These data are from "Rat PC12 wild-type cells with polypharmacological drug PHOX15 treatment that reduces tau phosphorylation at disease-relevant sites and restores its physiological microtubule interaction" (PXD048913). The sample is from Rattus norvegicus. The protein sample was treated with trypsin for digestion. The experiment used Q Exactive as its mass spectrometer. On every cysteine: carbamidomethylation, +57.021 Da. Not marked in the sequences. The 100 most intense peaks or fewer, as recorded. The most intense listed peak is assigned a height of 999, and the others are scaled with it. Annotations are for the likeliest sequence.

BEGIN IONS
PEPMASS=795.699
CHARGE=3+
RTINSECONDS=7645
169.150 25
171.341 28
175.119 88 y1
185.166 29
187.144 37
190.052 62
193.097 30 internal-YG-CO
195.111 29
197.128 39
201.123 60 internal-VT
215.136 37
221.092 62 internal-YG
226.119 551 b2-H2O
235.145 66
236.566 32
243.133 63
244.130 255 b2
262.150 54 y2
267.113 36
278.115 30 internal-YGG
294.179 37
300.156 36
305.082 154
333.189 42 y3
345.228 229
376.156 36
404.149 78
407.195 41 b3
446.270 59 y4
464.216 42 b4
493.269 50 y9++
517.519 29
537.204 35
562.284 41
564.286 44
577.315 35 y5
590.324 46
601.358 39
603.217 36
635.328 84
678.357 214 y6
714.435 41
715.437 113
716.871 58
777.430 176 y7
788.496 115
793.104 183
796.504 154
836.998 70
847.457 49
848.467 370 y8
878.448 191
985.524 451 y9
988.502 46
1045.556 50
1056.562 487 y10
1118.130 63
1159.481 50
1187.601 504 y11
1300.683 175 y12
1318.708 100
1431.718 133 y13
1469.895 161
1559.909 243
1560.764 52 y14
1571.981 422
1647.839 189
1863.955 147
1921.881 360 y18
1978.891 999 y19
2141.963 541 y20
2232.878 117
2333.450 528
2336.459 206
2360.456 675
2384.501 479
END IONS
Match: [Carbamyl]-TVYGGGCSEMLMAHAVTMLASR (fairly confident, 90%)
Matched intensity: 50% | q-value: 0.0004 | Order taken from the database: T1-V2, G5-S8